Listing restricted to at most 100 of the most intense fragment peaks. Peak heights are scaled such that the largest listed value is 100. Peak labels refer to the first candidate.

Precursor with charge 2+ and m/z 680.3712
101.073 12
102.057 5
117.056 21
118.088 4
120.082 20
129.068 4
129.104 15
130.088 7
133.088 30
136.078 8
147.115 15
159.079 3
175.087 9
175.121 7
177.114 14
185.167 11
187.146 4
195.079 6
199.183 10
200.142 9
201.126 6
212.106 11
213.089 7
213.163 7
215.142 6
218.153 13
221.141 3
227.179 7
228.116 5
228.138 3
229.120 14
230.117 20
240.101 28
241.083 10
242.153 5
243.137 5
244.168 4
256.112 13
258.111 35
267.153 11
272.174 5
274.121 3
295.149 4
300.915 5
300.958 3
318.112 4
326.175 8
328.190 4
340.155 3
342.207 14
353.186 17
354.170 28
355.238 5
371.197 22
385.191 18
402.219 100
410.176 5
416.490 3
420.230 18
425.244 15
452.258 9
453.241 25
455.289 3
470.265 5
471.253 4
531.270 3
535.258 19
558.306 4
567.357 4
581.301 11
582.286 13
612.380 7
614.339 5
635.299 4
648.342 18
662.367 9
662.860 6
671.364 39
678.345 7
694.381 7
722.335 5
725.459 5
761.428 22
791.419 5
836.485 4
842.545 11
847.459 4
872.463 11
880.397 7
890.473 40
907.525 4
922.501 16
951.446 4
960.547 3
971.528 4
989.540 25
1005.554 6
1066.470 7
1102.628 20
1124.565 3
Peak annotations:
147.115  y1
218.153  y2
420.230  y3
535.258  y4
648.342  y5
761.428  y6
890.473  y7
989.540  y8
1102.628  y9
258.111  b2
371.197  b3
470.265  b4
129.104  y1-18
130.088  y1-17
200.142  y2-18
201.126  y2-17
402.219  y3-18
872.463  y7-18
971.528  y8-18
240.101  b2-18
241.083  b2-17
353.186  b3-18
354.170  b3-17
452.258  b4-18
453.241  b4-17
581.301  b5-18
582.286  b5-17
694.381  b6-18
922.501  b8-18
101.073  a1
230.117  a2
671.364  precursor-18^2+
185.167  internal LV-28
199.183  internal LL-28
213.163  internal LV
215.142  internal EL-28
227.179  internal LL
229.120  internal VE
243.137  internal EL
274.121  internal W[+15.9949]A
318.112  internal DW[+15.9949]
342.207  internal ELV
455.289  internal LVEL
471.253  internal ELVE
102.057  immonium E
Hits:
#1 QELVELLDW[+15.9949]AK	0.90
Mods: oxidation on W9 | Calculated monoisotopic mass: 1358.7082 Da | Precursor mass error: +14.5 ppm | Cleavages seen: 9 of 10 | Residues whose order the peaks leave open: Q1-E2

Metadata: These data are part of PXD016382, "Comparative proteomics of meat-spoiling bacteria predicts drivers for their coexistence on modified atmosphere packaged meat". Sample details: material: bacterial cells; medium: meat simulation medium; time: exponential growth phase. The protein sample was treated with trypsin for digestion. Which instrument and fragmentation? Q Exactive HF-X and HCD.